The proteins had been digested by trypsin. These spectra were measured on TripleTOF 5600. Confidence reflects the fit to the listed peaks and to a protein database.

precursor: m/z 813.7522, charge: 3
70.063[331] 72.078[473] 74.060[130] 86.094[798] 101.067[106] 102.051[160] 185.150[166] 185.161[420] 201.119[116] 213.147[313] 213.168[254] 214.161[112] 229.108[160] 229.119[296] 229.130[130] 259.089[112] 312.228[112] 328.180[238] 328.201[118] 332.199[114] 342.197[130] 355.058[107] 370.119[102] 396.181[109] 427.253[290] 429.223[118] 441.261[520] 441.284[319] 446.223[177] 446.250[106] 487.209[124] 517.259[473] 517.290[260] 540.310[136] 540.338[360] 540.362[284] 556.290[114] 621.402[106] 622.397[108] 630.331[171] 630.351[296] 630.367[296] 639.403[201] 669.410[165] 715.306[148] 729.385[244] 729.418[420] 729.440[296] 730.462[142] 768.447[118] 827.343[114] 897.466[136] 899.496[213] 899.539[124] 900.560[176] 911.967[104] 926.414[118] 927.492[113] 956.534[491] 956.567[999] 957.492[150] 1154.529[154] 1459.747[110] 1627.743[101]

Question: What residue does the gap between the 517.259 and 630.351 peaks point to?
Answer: The residue matching the gap of 113.092 is leucine or isoleucine (L/I), residue mass 113.084.

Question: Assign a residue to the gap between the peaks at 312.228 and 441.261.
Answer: Spacing 129.033 -> glutamate (E), residue mass 129.043.

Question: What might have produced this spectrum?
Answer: VIVEVVEEEEQTVGGIVLANNAK (confidence 99%)

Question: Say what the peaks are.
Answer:
ion	m/z
y1 2+	74.060
y3	332.199
y4	446.223
y5	517.259
y6	630.351
y7	729.418
y9	899.539
y10	956.567
b2	213.168
b3	312.228
b4	441.261
b5	540.338
b6	639.403
b7	768.447
b8	897.466
y2-NH3	201.119
y2-NH3 2+	101.067
y4-NH3	429.223
b6-H2O	621.402
a2	185.161
int. VE	229.119
int. EE	259.089
int. VEV	328.180
int. IVE	342.197
int. VEVV	427.253
immonium V	72.078
immonium L/I	86.094

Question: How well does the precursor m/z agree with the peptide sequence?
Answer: By calculation the m/z is 813.7708, which means an error of -22.8 ppm.

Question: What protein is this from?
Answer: Co-chaperonin GroES (groES, B3W9W8, Lacticaseibacillus casei), residues 9 to 31.

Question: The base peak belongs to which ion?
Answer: The ion y10 accounts for m/z 956.567: the last 10 residues (GGIVLANNAK), charge 1+.

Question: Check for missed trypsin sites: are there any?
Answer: No site was missed.